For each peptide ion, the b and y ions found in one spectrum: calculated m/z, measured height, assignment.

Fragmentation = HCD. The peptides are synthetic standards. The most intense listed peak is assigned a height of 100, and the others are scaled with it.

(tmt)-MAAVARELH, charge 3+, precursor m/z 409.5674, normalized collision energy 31
pic 156.077 intensité 100 = y1
pic 269.161 intensité 7 = y2
pic 361.211 intensité 2 = b1
pic 415.249 intensité 9 = b6++
pic 432.248 intensité 11 = b2
pic 433.746 intensité 3 = y8++
pic 479.771 intensité 34 = b7++
pic 503.285 intensité 24 = b3
pic 536.313 intensité 20 = b8++
pic 602.353 intensité 4 = b4
pic 625.342 intensité 9 = y5
pic 724.410 intensité 4 = y6
pic 795.447 intensité 3 = y7
pic 866.484 intensité 3 = y8

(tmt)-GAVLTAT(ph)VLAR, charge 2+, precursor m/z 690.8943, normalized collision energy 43
pic 175.119 intensité 100 = y1
pic 246.156 intensité 18 = y2
pic 287.192 intensité 36 = b1
pic 358.229 intensité 72 = b2
pic 359.240 intensité 18 = y3
pic 457.297 intensité 80 = b3
pic 458.309 intensité 26 = y4
pic 570.381 intensité 55 = b4
pic 671.429 intensité 42 = b5
pic 742.466 intensité 13 = b6

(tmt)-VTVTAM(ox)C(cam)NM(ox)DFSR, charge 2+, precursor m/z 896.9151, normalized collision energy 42
pic 175.119 intensité 54 = y1
pic 262.151 intensité 12 = y2
pic 329.239 intensité 72 = b1
pic 409.219 intensité 100 = y3
pic 430.286 intensité 66 = b2
pic 524.246 intensité 15 = y4
pic 529.355 intensité 32 = b3
pic 630.402 intensité 36 = b4
pic 701.440 intensité 31 = b5
pic 785.325 intensité 1 = y6
pic 848.475 intensité 2 = b6

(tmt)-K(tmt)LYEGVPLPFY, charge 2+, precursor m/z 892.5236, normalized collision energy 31
pic 329.150 intensité 18 = y2
pic 426.202 intensité 93 = y3
pic 525.323 intensité 19 = b5++
pic 539.286 intensité 4 = y4
pic 574.858 intensité 100 = b6++
pic 587.428 intensité 7 = b1
pic 623.384 intensité 27 = b7++
pic 636.339 intensité 11 = y5
pic 679.926 intensité 69 = b8++
pic 700.512 intensité 4 = b2
pic 728.452 intensité 3 = b9++
pic 801.987 intensité 5 = b10++
pic 863.576 intensité 4 = b3
pic 992.618 intensité 7 = b4
pic 1049.640 intensité 16 = b5
pic 1148.708 intensité 45 = b6
pic 1245.761 intensité 4 = b7
pic 1358.845 intensité 32 = b8

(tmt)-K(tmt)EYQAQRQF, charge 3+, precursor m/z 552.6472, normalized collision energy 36
pic 166.086 intensité 7 = y1
pic 294.145 intensité 4 = y2
pic 294.218 intensité 10 = b1++
pic 358.739 intensité 39 = b2++
pic 440.271 intensité 19 = b3++
pic 450.246 intensité 3 = y3
pic 504.300 intensité 100 = b4++
pic 539.818 intensité 40 = b5++
pic 578.305 intensité 6 = y4
pic 603.848 intensité 28 = b6++
pic 649.342 intensité 11 = y5
pic 681.898 intensité 8 = b7++
pic 777.400 intensité 8 = y6
pic 940.464 intensité 10 = y7
pic 1069.506 intensité 6 = y8

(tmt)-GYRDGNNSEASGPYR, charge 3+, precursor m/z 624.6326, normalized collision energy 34
pic 175.119 intensité 67 = y1
pic 361.195 intensité 50 = b4++
pic 492.257 intensité 33 = y4
pic 503.749 intensité 33 = b7++
pic 547.265 intensité 17 = b8++
pic 579.289 intensité 50 = y5
pic 611.786 intensité 67 = b9++
pic 647.305 intensité 33 = b10++
pic 650.326 intensité 67 = y6
pic 690.821 intensité 33 = b11++
pic 719.331 intensité 100 = b12++
pic 779.368 intensité 17 = y7
pic 849.389 intensité 33 = b14++

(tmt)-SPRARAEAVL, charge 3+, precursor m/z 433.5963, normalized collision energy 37
pic 132.102 intensité 71 = y1
pic 231.170 intensité 9 = y2
pic 285.682 intensité 9 = b3++
pic 317.202 intensité 17 = b1
pic 399.251 intensité 3 = b5++
pic 434.769 intensité 14 = b6++
pic 499.291 intensité 100 = b7++
pic 534.809 intensité 51 = b8++
pic 570.356 intensité 54 = b3
pic 584.343 intensité 9 = b9++
pic 729.425 intensité 6 = y7

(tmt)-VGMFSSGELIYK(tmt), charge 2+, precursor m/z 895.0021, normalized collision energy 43
pic 329.239 intensité 66 = b1
pic 376.276 intensité 83 = y1
pic 386.260 intensité 100 = b2
pic 517.301 intensité 66 = b3
pic 539.339 intensité 85 = y2
pic 652.423 intensité 32 = y3
pic 664.369 intensité 30 = b4
pic 751.401 intensité 17 = b5
pic 765.507 intensité 13 = y4
pic 838.433 intensité 13 = b6
pic 951.571 intensité 6 = y6
pic 1024.497 intensité 63 = b8
pic 1038.603 intensité 6 = y7
pic 1125.635 intensité 4 = y8
pic 1137.581 intensité 22 = b9
pic 1250.665 intensité 6 = b10
pic 1460.766 intensité 3 = y11

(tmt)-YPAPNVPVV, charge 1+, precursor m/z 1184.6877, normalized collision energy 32
pic 314.207 intensité 33 = y3
pic 393.234 intensité 100 = b1
pic 413.276 intensité 7 = y4
pic 490.286 intensité 20 = b2
pic 561.323 intensité 81 = b3
pic 624.372 intensité 15 = y6
pic 658.376 intensité 2 = b4
pic 695.409 intensité 3 = y7
pic 772.419 intensité 49 = b5
pic 792.461 intensité 8 = y8
pic 871.488 intensité 32 = b6
pic 1067.609 intensité 3 = b8

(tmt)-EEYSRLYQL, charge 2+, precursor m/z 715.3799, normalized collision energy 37
pic 132.102 intensité 9 = y1
pic 260.160 intensité 19 = y2
pic 359.213 intensité 63 = b1
pic 423.224 intensité 7 = y3
pic 447.730 intensité 100 = b5++
pic 488.255 intensité 82 = b2
pic 504.272 intensité 21 = b6++
pic 585.803 intensité 44 = b7++
pic 649.833 intensité 67 = b8++
pic 651.319 intensité 84 = b3
pic 692.409 intensité 12 = y5
pic 738.351 intensité 37 = b4
pic 779.441 intensité 16 = y6
pic 942.504 intensité 49 = y7
pic 1071.547 intensité 51 = y8

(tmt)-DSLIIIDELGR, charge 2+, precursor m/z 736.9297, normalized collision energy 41
pic 175.119 intensité 45 = y1
pic 232.140 intensité 11 = y2
pic 345.197 intensité 24 = b1
pic 345.224 intensité 29 = y3
pic 432.229 intensité 45 = b2
pic 474.267 intensité 97 = y4
pic 545.313 intensité 79 = b3
pic 589.294 intensité 11 = y5
pic 658.397 intensité 100 = b4
pic 702.378 intensité 11 = y6
pic 771.481 intensité 51 = b5
pic 815.462 intensité 17 = y7
pic 884.565 intensité 8 = b6
pic 928.546 intensité 13 = y8
pic 999.592 intensité 24 = b7
pic 1041.630 intensité 7 = y9
pic 1128.662 intensité 32 = y10

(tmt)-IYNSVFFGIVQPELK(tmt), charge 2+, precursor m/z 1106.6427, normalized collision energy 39
pic 343.254 intensité 77 = b1
pic 376.276 intensité 62 = y1
pic 489.360 intensité 41 = y2
pic 506.318 intensité 26 = b2
pic 618.402 intensité 5 = y3
pic 620.361 intensité 27 = b3
pic 707.393 intensité 43 = b4
pic 715.455 intensité 100 = y4
pic 806.461 intensité 34 = b5
pic 843.514 intensité 13 = y5
pic 942.582 intensité 13 = y6
pic 953.529 intensité 22 = b6
pic 1055.666 intensité 2 = y7
pic 1100.598 intensité 10 = b7
pic 1112.688 intensité 8 = y8
pic 1157.619 intensité 16 = b8
pic 1259.756 intensité 4 = y9
pic 1270.703 intensité 8 = b9
pic 1369.772 intensité 5 = b10
pic 1406.824 intensité 3 = y10
pic 1497.830 intensité 2 = b11